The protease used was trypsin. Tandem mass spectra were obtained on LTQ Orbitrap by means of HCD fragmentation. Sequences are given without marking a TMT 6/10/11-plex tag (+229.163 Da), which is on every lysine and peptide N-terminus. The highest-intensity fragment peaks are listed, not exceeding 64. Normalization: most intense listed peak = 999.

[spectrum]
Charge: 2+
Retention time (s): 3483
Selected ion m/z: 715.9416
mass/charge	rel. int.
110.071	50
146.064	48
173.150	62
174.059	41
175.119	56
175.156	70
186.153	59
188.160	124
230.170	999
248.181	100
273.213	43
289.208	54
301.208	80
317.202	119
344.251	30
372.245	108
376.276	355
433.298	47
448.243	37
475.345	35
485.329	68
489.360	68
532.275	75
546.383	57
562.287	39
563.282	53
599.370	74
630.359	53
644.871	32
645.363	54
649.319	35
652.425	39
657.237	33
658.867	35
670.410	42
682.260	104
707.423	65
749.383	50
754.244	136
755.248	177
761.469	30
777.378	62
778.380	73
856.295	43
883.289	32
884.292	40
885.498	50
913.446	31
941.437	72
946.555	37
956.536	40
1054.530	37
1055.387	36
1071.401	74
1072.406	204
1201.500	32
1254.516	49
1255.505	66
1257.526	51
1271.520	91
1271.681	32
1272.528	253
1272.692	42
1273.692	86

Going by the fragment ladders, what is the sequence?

The precursor m/z of 715.9416 at charge 2+ translates to a neutral mass of 1429.869 Da.

We read the y series from the C-terminus, starting from water plus a proton (19.018):
y1 376.276: +357.258 = K(+229.16)
y2 475.345: +99.069 = V
y3 546.383: +71.038 = A
y5 761.469: +215.086 = a gap (could be N + T, or Q + S, in either order)
y7 946.555: +185.086 = a gap (could be A + N, or G + Q, in either order)
Remainder from the last y ion to MH+: 484.32 = a gap (could be R + V, after taking off the terminal +229.16, in either order)

b series, read from the N-terminus, beginning at a proton (1.007):
b1 301.208: +300.201 = A with the terminal +229.16
b2 372.245: +71.037 = A
b3 485.329: +113.084 = L/I
b4 599.370: +114.041 = N
b5 670.410: +71.040 = A
b7 885.498: +215.088 = a gap (could be N + T, or Q + S, in either order)
b8 956.536: +71.038 = A
Remaining mass between the last b ion and MH+ - H2O: 456.33 = a gap (could be K(+229.16) + V, in either order)

Together the steps give AALNA<gap 215.088>AVK, with each open stretch written as its mass. Mass does not tell L from I, so L stands for either.

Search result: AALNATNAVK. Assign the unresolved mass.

Gap 215.088 -> TN (215.091)
The whole peptide comes to 1429.866 Da, against 1429.869 measured.

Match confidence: confident
Assigned peaks:
tag ion: 230.170
a1: 273.213
b1: 301.208
a2: 344.251
b2: 372.245
y1: 376.276
y2: 475.345
b3: 485.329
y3: 546.383
b4: 599.370
b5: 670.410
prec-NH3++: 707.423
y5: 761.469
b7: 885.498
y7: 946.555
b8: 956.536
Likely co-fragmented peptide: SMNSQYLK [z=2] - b2 448.243, y2 489.360, b3 562.287, b4 649.319, y3 652.425, b5 777.378